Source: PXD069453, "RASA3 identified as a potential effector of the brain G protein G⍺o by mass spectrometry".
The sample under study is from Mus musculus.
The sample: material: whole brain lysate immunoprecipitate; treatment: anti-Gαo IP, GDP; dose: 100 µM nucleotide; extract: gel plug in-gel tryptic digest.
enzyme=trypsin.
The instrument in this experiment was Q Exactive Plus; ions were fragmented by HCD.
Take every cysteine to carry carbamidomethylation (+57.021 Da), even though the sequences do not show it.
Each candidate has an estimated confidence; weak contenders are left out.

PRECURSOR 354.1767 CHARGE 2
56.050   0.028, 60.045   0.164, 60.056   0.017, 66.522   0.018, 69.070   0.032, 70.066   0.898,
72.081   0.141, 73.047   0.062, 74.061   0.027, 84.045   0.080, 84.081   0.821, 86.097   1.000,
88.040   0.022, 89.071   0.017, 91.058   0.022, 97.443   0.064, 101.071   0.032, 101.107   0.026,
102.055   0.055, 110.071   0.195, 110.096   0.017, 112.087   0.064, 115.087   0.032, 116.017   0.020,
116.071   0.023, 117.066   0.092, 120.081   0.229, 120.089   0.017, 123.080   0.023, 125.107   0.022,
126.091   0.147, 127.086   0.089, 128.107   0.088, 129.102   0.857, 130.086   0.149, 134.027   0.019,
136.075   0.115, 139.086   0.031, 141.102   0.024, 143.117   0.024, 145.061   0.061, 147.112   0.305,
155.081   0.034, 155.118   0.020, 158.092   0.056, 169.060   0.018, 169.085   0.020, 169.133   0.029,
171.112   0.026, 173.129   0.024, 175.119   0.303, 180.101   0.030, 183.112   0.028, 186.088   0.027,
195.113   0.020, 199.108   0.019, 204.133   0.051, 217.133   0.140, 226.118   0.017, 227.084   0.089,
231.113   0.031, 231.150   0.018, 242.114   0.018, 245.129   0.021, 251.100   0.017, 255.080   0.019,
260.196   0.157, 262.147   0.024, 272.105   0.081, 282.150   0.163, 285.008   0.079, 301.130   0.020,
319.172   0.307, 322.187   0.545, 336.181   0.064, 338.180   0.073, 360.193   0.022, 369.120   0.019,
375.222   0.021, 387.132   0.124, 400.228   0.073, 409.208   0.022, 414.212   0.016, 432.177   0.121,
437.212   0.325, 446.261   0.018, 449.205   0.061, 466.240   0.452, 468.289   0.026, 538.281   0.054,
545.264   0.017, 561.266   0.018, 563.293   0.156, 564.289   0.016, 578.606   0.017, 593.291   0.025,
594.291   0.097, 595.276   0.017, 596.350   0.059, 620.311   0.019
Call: SGPFGSR
Est. probability: 0.99
Modifications: none
Chemical formula: C30H46N10O10
Error: -1.4 ppm
Protein: Rap1 GTPase-activating protein 1 (Rap1gap, A2ALS5)
Position in protein: 490-496
Neutral mass: 706.339 Da
Labelled peaks: a1 at 60.045 | imm(P) at 70.066 | imm(R-NH3) at 112.087 | a2 at 117.066 | imm(F) at 120.081 | b2 at 145.061 | y1-NH3 at 158.092 | y1 at 175.119 | b3 at 242.114 | y5 2+ at 282.150 | y3 at 319.172 | y4 at 466.240 | y5 at 563.293 | y6 at 620.311